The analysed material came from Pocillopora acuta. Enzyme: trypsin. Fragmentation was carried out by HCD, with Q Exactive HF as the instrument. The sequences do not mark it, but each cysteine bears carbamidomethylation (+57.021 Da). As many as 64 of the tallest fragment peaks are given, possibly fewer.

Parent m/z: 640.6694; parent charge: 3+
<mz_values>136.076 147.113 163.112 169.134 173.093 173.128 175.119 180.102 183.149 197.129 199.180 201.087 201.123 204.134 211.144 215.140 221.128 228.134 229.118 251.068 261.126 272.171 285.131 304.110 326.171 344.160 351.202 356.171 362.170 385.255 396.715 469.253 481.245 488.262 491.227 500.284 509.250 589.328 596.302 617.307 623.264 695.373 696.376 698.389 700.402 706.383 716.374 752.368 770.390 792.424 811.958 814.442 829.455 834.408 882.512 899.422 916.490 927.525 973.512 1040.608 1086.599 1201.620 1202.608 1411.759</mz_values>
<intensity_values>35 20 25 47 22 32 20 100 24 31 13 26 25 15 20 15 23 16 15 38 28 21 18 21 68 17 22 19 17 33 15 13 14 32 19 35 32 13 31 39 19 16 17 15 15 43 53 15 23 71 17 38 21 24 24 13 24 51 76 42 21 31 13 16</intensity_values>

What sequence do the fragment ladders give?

Given a precursor m/z of 640.6694 and a charge of 3+, the neutral mass equals 1918.986 Da.

y series, C-terminal residue first, counted from water plus a proton (19.018):
y1 147.113: +128.095 = K
y2 204.134: +57.021 = G
y3 351.202: +147.068 = F
y4 488.262: +137.060 = H
y5 617.307: +129.045 = E
y6 716.374: +99.067 = V
y7 829.455: +113.081 = L/I
y8 916.490: +87.035 = S
y9 973.512: +57.022 = G
y10 1086.599: +113.087 = L/I
y11 1201.620: +115.021 = D
y13 1411.759: +210.139 = a gap consistent with L/I + P
Subtracting the last y ion from MH+: 508.23 = a gap, not read here

The b series goes from the N-terminus, and its starting value is a proton (1.007):
b2 261.126: +260.119 = a gap consistent with L/I + M(+15.99), or P + Y
b3 362.170: +101.044 = T
b4 509.250: +147.080 = F
b? 834.408: +325.158 = a gap, not read here

From these steps alone: {260.119}TF{210.139}DLGSLVEHFGK. L = Leu or Ile.

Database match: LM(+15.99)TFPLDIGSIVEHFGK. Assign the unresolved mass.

LM(+15.99) weighs 260.119, for the gap of 260.119.
PL weighs 210.137, for the gap of 210.139.
Peptide mass: 1918.986 Da (calculated).

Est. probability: 0.99
Fragment ions: y1 147.113, b2-CH4SO 197.129, y2 204.134, b2 261.126, int PLD 326.171, b3-H2O 344.160, y3 351.202, b3 362.170, a4 481.245, y4 488.262, b4-H2O 491.227, b4 509.250, y5 617.307, y13²⁺ 706.383, y6 716.374, y7 829.455, b7 834.408, y8 916.490, y9 973.512, y10 1086.599, y11 1201.620, y13 1411.759